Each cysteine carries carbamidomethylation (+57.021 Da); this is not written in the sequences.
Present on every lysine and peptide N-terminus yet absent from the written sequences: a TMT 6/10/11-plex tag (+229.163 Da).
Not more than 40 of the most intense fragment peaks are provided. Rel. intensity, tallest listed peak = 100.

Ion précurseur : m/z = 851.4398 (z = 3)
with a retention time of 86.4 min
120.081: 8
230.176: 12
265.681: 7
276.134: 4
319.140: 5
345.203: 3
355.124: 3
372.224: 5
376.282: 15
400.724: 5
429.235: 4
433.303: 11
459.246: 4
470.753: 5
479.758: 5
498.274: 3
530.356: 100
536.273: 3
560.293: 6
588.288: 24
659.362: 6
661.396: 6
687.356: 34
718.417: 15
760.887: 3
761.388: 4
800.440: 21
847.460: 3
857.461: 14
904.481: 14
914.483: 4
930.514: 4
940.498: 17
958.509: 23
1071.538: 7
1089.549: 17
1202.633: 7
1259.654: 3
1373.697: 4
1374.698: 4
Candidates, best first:
1. DNEVLGTMIGNFQGEGMPGK (0.99)
Elemental formula: C104[13C]8H180N26[15N]2O35S2
Monoisotopic mass: 2551.2816 Da
Explained intensity: 87%
Cleavages seen: 18 of 19
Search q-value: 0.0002
Stretches of unproven order: F12-Q13
Peak identities:
120.081: 8 [immonium F]
230.176: 12 [unknown]
265.681: 7 [y3++]
276.134: 4 [internal FQ]
319.140: 5 [internal GNF]
345.203: 3 [b1]
355.124: 3 [unknown]
372.224: 5 [unknown]
376.282: 15 [y1]
400.724: 5 [unknown]
429.235: 4 [unknown]
433.303: 11 [y2]
459.246: 4 [b2]
470.753: 5 [unknown]
479.758: 5 [unknown]
498.274: 3 [unknown]
530.356: 100 [y3]
536.273: 3 [unknown]
560.293: 6 [a3]
588.288: 24 [b3]
659.362: 6 [a4]
661.396: 6 [y4]
687.356: 34 [b4]
718.417: 15 [y5]
760.887: 3 [unknown]
761.388: 4 [unknown]
800.440: 21 [b5]
847.460: 3 [y6]
857.461: 14 [b6]
904.481: 14 [y7]
914.483: 4 [unknown]
930.514: 4 [a7]
940.498: 17 [b7-H2O]
958.509: 23 [b7]
1071.538: 7 [b8-H2O]
1089.549: 17 [b8]
1202.633: 7 [b9]
1259.654: 3 [b10]
1373.697: 4 [b11]
1374.698: 4 [b11 isotope]

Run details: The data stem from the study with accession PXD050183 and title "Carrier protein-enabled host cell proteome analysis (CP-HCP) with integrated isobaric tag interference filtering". The specimen is from Escherichia coli. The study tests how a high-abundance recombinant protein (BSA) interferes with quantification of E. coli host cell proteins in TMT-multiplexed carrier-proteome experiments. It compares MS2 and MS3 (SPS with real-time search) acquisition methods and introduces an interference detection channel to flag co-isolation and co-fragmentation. The enzyme used for digestion was trypsin. Mass spectrometer Orbitrap Fusion, fragmentation HCD.